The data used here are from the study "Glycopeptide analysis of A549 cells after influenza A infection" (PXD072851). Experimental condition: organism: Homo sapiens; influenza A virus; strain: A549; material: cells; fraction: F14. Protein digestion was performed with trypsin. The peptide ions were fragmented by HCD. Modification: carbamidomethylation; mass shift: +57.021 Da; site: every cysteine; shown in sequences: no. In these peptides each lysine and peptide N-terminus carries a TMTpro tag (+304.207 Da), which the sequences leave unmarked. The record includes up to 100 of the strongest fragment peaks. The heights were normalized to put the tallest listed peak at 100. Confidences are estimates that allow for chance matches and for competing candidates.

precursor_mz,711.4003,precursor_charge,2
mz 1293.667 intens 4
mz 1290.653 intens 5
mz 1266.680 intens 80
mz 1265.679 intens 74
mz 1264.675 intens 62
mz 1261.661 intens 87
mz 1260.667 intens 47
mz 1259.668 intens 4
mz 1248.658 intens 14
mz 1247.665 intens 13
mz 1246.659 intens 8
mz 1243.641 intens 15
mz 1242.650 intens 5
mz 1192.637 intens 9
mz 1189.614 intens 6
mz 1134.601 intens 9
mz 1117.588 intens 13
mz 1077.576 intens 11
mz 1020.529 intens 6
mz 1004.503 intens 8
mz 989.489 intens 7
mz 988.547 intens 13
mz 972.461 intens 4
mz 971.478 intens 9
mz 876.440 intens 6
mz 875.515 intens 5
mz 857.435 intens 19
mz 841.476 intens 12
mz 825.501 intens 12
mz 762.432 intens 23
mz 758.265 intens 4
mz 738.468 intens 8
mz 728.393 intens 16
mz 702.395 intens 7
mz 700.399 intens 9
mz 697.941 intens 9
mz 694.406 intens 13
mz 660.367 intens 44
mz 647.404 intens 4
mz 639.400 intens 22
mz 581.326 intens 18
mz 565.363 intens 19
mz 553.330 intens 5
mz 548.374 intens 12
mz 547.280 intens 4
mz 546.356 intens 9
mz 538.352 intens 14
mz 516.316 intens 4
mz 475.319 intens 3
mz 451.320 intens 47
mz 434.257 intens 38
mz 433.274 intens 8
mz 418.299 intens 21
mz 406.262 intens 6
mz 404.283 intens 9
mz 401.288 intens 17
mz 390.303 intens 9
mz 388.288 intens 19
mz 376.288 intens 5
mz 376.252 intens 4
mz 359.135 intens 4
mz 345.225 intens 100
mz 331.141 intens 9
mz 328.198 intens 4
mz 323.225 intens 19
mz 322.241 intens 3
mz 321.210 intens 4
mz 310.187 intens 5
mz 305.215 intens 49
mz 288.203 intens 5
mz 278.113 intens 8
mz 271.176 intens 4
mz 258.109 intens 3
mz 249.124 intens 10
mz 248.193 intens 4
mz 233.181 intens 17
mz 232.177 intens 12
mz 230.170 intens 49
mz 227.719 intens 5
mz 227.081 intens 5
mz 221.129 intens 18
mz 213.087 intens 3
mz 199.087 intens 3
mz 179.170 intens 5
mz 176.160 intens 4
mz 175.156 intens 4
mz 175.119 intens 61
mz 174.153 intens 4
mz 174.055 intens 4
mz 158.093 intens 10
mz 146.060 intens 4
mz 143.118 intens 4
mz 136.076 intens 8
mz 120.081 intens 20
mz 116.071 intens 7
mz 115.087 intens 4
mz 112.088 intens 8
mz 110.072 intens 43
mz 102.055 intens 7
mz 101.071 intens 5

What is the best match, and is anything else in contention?
LQTDLSDGLR, 99%

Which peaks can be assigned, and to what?
175.119: y1, 288.203: y2, 345.225: y3, 547.280: y5, 660.367: y6, 876.440: y8, 1004.503: y9, 418.299: b1, 546.356: b2, 647.404: b3, 762.432: b4, 875.515: b5, 1077.576: b7, 1134.601: b8, 158.093: y1-NH3, 271.176: y2-NH3, 328.198: y3-NH3, 390.303: a1, 702.395: p-H2O^2, 101.071: immonium Q, 112.088: immonium R-NH3, 305.215: tag ion